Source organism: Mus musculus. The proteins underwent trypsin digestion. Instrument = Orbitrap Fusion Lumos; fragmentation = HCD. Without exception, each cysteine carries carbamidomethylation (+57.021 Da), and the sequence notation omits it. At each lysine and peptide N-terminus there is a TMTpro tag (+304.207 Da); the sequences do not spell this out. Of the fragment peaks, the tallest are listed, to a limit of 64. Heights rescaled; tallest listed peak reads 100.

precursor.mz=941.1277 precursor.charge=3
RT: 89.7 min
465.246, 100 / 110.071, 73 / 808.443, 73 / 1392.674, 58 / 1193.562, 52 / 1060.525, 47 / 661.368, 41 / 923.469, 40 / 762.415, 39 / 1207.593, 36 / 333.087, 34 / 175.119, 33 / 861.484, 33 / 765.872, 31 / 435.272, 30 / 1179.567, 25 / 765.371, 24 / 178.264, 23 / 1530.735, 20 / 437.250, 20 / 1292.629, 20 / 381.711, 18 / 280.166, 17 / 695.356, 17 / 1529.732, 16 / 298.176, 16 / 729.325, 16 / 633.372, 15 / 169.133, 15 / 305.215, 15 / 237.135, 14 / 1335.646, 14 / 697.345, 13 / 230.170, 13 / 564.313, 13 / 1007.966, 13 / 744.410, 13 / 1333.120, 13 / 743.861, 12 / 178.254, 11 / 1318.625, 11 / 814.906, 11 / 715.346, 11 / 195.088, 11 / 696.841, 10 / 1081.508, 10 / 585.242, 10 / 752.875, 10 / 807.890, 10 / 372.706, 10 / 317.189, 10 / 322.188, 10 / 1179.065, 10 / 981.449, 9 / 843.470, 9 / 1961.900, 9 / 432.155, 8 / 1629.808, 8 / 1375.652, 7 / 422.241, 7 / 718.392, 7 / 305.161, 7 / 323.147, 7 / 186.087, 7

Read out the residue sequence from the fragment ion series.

The precursor, m/z 941.1277 with charge state 3+, has neutral mass 2820.361 Da.

Start at 19.018 (water plus a proton) and follow the y series from the C-terminus:
y1 175.119: +156.101 = R
y2 322.188: +147.069 = F
y3 435.272: +113.084 = L/I
y4 564.313: +129.041 = E
y5 695.356: +131.043 = M
y6 808.443: +113.087 = L/I
y7 923.469: +115.026 = D
y8 1060.525: +137.056 = H
y9 1207.593: +147.068 = F
y10 1335.646: +128.053 = Q
y11 1392.674: +57.028 = G
y12 1529.732: +137.058 = H
Between the last y ion and the whole peptide (MH+): 1291.64 = a gap, left open

b-ion series, N-terminus onward, starting at 1.007 (a proton):
b1 465.246: +464.239 = C(+57.02) with the terminal +304.21
b3 661.368: +196.122 = a gap consistent with P + V
b4 762.415: +101.047 = T
b5 861.484: +99.069 = V
b 1193.562: +332.078 = a gap, left open
b 1292.629: +99.067 = V

So far the sequence reads C<196.122>TV<332.078>VHGQFHDLMELFR, with masses in place of the unread parts. L is written for L/I.

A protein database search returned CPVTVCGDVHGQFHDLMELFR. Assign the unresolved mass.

The gap of 196.122 is PV, calculated 196.121.
The gap of 332.078 is C[Carbamidomethyl]GD, calculated 332.079.
Peptide mass: 2820.347 Da (calculated).

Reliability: almost certain, 99%
Explained peaks: 110.071 [immonium H], 175.119 [y1], 186.087 [int GQ], 195.088 [int HG], 237.135 [int VH], 280.166 [int PVT-H2O], 298.176 [int PVT], 305.161 [y2-NH3], 305.215 [tag ion], 322.188 [y2], 323.147 [int HGQ], 333.087 [int CGD], 432.155 [int VCGD], 435.272 [y3], 437.250 [a1], 465.246 [b1], 564.313 [y4], 633.372 [a3], 661.368 [b3], 695.356 [y5], 696.841 [y11++], 697.345 [y11++ iso1], 715.346 [b10++], 743.861 [b11++], 744.410 [b4-H2O], 762.415 [b4], 765.371 [y12++], 765.872 [y12++ iso1], 807.890 [b12++], 808.443 [y6], 814.906 [y13++], 843.470 [b5-H2O], 861.484 [b5], 923.469 [y7], 1060.525 [y8], 1179.065 [y20++], 1179.567 [y20++ iso1], 1193.562 [b8], 1207.593 [y9], 1292.629 [b9], 1318.625 [y10-NH3], 1335.646 [y10], 1375.652 [y11-NH3], 1392.674 [y11], 1529.732 [y12], 1530.735 [y12 iso1]